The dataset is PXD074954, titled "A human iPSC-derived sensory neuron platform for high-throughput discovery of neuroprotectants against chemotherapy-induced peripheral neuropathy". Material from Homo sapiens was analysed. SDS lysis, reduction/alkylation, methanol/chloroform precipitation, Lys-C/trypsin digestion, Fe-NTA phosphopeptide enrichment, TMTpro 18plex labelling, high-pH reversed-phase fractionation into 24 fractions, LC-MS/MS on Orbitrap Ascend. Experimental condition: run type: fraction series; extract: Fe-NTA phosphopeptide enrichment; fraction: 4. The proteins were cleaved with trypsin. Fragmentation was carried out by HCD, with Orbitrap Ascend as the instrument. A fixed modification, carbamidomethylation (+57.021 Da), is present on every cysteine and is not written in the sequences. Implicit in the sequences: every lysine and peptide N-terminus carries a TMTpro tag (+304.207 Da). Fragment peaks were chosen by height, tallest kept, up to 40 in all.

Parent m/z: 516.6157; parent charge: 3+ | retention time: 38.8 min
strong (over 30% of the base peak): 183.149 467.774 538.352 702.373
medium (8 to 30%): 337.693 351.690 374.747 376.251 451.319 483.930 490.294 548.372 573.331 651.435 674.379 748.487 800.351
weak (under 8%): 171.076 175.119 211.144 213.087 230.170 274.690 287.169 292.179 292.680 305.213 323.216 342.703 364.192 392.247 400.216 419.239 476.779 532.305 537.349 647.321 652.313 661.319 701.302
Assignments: 538.352 is y2; 702.373 is b4-H3PO4; 183.149 is internal PI-CO; 573.331 is b3-H3PO4; 451.319 is y1; 651.435 is y3; 748.487 is y4; 490.294 is b2; 374.747 is y4++; 376.251 is b1; 800.351 is b4; 211.144 is internal PI; 305.213 is tag ion
Best candidate: ANT(ph)EPISK - 0.99
PTMs: phosphorylation on T3
Elemental formula: C52[13C]14H113N12[15N]4O23P
Mass error: -0.0 ppm
Bond coverage: 6 of 7
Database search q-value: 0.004
Taxon: Homo sapiens
Observed mass: 1546.825 Da
Order not fixed by the main ion series: T3-E4